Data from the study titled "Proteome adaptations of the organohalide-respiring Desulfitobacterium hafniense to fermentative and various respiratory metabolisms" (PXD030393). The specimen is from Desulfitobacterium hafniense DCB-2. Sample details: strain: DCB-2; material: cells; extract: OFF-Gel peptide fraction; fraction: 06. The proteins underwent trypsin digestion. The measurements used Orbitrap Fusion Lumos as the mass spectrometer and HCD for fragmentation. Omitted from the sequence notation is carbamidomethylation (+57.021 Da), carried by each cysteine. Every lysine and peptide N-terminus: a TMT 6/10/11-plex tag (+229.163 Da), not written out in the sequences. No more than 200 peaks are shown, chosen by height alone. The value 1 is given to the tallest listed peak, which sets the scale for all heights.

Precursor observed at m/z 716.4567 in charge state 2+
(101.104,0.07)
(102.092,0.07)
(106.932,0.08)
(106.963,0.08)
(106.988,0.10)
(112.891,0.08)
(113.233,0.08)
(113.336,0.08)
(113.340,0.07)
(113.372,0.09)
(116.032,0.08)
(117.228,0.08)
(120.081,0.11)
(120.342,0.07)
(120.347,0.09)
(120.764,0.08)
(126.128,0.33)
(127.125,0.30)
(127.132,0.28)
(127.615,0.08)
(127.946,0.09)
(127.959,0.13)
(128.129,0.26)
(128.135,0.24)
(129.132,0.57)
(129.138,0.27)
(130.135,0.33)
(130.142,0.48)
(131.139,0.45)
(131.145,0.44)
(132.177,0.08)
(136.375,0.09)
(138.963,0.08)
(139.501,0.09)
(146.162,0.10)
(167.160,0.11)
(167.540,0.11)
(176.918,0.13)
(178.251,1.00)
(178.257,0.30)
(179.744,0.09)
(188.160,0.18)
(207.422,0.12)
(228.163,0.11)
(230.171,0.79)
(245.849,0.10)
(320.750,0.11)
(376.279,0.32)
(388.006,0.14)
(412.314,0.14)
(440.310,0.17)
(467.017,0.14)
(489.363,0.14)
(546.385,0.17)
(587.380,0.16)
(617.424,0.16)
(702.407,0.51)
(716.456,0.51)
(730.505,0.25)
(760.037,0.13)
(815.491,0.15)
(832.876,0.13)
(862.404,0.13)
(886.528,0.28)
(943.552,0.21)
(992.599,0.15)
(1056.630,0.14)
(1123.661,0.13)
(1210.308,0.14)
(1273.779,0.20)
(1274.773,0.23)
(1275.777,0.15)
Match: PIFDLAGIK
Reliability: 0.99
Competing matches: nothing close
Modifications: only the fixed ones
Monoisotopic mass: 1430.8903 Da
Precursor error: +6.0 ppm
Matched intensity: 59%
Bond coverage: 7 of 8
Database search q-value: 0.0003
Source protein: Aspartate-semialdehyde dehydrogenase (asd, B8FQZ0)
Position in protein: 137-145
Species: Desulfitobacterium hafniense
Neutral mass: 1430.899 Da
Order not shown by the fragments: P1-I2
Peak identities: 120.081 imm F; 126.128 reporter; 127.125 reporter; 127.132 reporter; 128.129 reporter; 128.135 reporter; 129.132 reporter; 129.138 reporter; 130.135 reporter; 130.142 reporter; 131.139 reporter; 131.145 reporter; 230.171 intact tag; 376.279 y1; 412.314 a2; 440.310 b2; 489.363 y2; 546.385 y3; 587.380 b3; 617.424 y4; 702.407 b4; 716.456 precursor(2+); 730.505 y5; 815.491 b5; 886.528 b6; 943.552 b7; 992.599 y7; 1056.630 b8